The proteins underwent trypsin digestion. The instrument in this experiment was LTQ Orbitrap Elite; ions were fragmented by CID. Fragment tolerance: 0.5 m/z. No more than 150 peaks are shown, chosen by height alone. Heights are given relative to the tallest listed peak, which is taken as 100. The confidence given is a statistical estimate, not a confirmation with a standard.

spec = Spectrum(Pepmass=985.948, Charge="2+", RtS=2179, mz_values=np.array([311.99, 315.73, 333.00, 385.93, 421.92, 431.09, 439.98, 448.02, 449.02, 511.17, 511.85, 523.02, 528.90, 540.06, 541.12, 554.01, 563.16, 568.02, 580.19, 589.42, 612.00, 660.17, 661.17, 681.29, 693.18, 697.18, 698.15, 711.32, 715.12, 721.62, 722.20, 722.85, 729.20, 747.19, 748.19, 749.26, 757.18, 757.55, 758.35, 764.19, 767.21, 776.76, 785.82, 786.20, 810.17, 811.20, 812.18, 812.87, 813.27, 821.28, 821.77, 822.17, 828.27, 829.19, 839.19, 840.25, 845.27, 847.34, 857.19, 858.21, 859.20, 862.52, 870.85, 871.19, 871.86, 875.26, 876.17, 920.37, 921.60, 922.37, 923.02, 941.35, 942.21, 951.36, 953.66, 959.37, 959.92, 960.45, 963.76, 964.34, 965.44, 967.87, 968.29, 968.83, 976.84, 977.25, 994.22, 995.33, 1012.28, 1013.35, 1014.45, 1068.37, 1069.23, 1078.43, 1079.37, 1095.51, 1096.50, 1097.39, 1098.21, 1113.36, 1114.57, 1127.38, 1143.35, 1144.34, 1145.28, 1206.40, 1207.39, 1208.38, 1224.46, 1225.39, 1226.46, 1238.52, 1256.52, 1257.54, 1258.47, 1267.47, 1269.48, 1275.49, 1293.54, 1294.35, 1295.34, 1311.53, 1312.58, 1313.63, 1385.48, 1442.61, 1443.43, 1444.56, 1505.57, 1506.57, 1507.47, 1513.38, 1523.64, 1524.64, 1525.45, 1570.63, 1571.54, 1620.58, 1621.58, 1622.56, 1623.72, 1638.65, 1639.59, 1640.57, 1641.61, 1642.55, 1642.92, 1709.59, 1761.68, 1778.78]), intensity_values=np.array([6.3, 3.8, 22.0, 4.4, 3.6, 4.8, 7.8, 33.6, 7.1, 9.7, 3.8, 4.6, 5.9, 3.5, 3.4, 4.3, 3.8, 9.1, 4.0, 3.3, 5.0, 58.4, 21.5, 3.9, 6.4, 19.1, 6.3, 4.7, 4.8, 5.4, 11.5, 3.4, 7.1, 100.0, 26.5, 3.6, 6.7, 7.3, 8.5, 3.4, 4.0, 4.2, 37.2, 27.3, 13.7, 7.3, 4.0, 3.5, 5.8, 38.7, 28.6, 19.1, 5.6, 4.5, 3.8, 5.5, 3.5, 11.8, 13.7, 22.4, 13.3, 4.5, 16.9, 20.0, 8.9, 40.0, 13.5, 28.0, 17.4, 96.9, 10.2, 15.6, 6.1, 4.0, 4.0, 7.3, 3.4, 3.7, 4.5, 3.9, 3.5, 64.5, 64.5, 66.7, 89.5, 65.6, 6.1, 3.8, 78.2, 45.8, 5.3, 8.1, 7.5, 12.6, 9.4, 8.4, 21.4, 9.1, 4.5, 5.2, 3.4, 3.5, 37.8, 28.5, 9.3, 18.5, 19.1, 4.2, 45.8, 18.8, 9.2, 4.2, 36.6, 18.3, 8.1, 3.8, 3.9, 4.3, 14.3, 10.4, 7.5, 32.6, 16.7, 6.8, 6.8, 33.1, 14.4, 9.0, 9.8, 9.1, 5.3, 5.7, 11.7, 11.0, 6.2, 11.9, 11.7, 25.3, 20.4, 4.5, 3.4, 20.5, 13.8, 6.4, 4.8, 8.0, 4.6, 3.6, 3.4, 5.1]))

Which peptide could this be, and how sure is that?
#1 ETVAGAGELMHQSPDDASR: very strong, 99%

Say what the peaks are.
311.99  b3-H2O
333.00  y3
431.09  y4-NH3
448.02  y4
449.02  y4 iso1
511.17  b6-H2O
563.16  y5
660.17  y6
661.17  y6 iso1
693.18  y12(2+)
697.18  b8-H2O
698.15  b8-H2O iso1
715.12  b8
722.20  y13(2+)
729.20  y7-H2O
747.19  y7
748.19  y7 iso1
757.18  y14(2+)
785.82  y15(2+)
821.28  y16(2+)
828.27  b9
857.19  y8-H2O
858.21  y8-NH3
859.20  y8-NH3 iso1
870.85  y17(2+)
875.26  y8
876.17  y8 iso1
941.35  b10-H2O
942.21  b10-H2O iso1
959.37  b10
976.84  prec-H2O(2+)
994.22  y9-H2O
1012.28  y9
1013.35  y9 iso1
1068.37  a11
1078.43  b11-H2O
1079.37  b11-H2O iso1
1096.50  b11
1097.39  b11 iso1
1143.35  y10
1144.34  y10 iso1
1206.40  b12-H2O
1207.39  b12-NH3
1208.38  b12-NH3 iso1
1224.46  b12
1225.39  b12 iso1
1238.52  y11-H2O
1256.52  y11
1257.54  y11 iso1
1293.54  b13-H2O
1294.35  b13-H2O iso1
1311.53  b13
1312.58  b13 iso1
1385.48  y12
1442.61  y13
1443.43  y13 iso1
1505.57  b15-H2O
1523.64  b15
1524.64  b15 iso1
1570.63  y15
1571.54  y15 iso1
1620.58  b16-H2O
1638.65  b16
1639.59  b16 iso1
1709.59  b17

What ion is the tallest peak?
The signal at m/z 747.19 is annotated y7: the last 7 residues (SPDDASR), charge 1+.